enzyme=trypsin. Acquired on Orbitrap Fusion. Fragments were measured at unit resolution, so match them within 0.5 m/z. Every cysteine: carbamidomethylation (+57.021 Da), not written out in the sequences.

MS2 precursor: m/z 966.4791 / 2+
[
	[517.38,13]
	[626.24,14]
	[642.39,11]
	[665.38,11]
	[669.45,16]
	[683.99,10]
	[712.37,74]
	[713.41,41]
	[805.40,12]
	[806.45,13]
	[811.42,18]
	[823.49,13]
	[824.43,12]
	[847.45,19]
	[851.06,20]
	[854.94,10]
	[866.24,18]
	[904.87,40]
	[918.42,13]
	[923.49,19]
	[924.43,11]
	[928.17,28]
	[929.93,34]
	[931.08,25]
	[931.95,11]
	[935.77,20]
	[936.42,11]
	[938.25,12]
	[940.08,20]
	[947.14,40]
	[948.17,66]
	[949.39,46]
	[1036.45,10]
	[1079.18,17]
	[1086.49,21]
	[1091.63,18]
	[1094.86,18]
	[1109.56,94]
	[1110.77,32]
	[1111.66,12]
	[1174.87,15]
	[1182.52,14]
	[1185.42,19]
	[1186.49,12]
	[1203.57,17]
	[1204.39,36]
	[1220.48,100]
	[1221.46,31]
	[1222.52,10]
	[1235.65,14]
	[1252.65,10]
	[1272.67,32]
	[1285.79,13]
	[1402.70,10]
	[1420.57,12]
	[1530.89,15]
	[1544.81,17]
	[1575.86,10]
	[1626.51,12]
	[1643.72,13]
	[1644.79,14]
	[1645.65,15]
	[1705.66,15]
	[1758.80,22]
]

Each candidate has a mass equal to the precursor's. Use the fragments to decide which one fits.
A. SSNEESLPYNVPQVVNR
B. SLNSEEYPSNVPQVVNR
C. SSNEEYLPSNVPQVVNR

Select B (SLNSEEYPSNVPQVVNR). Ion matches (b and y): 6 for A, 10 for B and 8 for C.

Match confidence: 0.99
Peak annotations:
mz,ion
712.37,y6
713.41,y6 M+1
805.40,b7-H2O
811.42,y7
1109.56,y10
1203.57,b11-NH3
1220.48,b11
1221.46,b11 M+1
1272.67,y11
1544.81,b14
1643.72,b15
1644.79,b15 M+1